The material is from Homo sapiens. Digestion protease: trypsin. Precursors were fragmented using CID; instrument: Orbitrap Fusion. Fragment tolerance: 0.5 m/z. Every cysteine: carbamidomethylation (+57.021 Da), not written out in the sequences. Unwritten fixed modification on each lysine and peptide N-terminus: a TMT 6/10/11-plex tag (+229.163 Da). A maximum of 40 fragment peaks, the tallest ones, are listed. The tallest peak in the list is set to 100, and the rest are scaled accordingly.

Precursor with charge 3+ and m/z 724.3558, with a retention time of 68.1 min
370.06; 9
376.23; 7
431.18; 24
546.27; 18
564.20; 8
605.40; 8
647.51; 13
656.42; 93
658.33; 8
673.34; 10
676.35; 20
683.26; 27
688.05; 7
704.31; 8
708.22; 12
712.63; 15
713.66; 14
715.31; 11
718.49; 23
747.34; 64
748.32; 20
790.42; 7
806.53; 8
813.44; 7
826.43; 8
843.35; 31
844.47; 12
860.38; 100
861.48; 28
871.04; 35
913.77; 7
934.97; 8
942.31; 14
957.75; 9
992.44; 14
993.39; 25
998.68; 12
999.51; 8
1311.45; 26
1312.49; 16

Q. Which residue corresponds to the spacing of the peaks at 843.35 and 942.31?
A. They sit 98.96 apart, and that matches valine (V) (residue mass 99.07).

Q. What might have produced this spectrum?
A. {"DLSMALPSGQVCHDQQR": 0.99}

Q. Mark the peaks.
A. 431.18 -> y3, 546.27 -> y4, 683.26 -> y5, 843.35 -> y6, 942.31 -> y7, 564.20 -> y9++, 1311.45 -> y11, 656.42 -> y11++, 712.63 -> y12++, 913.77 -> y16++, 676.35 -> b4, 747.34 -> b5, 860.38 -> b6, 813.44 -> b13++, 871.04 -> b14++, 934.97 -> b15++, 658.33 -> b4-H2O, 704.31 -> y12-NH3++ or y12-H2O++, 718.49 -> parent-H2O+++, 844.47 -> y6 13C, 861.48 -> b6 13C, 1312.49 -> y11 13C

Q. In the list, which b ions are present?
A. b4, b5, b6, b13, b14 and b15.

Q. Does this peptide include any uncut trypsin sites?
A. No, none.

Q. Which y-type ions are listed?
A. y3, y4, y5, y6, y7, y9, y11, y12 and y16.

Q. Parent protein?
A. NCK-interacting protein with SH3 domain (NCKIPSD, Q9NZQ3), residues 365 to 381.